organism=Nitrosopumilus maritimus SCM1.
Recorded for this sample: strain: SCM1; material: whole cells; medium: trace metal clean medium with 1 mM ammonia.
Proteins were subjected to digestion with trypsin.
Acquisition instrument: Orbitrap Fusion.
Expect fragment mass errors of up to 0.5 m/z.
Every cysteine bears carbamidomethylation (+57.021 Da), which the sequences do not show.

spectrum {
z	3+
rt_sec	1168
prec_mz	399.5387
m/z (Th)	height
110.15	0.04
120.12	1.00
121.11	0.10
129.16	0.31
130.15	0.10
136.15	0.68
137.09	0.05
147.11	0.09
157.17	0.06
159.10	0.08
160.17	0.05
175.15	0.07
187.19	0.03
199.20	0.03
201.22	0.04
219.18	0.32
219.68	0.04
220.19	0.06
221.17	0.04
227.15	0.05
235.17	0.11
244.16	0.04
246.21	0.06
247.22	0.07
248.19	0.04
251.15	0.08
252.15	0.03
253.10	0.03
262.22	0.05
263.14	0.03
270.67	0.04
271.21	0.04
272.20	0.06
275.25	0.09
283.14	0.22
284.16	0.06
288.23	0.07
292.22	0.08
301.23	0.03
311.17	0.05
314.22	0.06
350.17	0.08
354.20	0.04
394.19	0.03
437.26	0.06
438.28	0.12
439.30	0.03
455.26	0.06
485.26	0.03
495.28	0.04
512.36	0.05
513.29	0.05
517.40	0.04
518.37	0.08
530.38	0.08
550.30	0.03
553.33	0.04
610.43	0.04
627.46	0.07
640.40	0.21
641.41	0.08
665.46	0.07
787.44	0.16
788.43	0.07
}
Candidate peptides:
1. FVYFSDYKK (high, 99%)
Elemental formula: C60H81N11O15
Bond coverage: 7 of 8
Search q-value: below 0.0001
Taxon: Nitrosopumilus maritimus
What each peak is:
m/z 120.12: imm(F)
m/z 129.16: y(1)-H2O
m/z 136.15: imm(Y)
m/z 147.11: y(1)
m/z 219.18: a(2)
m/z 247.22: b(2)
m/z 275.25: y(2)
m/z 438.28: y(3)
m/z 439.30: y(3) iso1
m/z 553.33: y(4)
m/z 640.40: y(5)
m/z 641.41: y(5) iso1
m/z 787.44: y(6)
m/z 788.43: y(6) iso1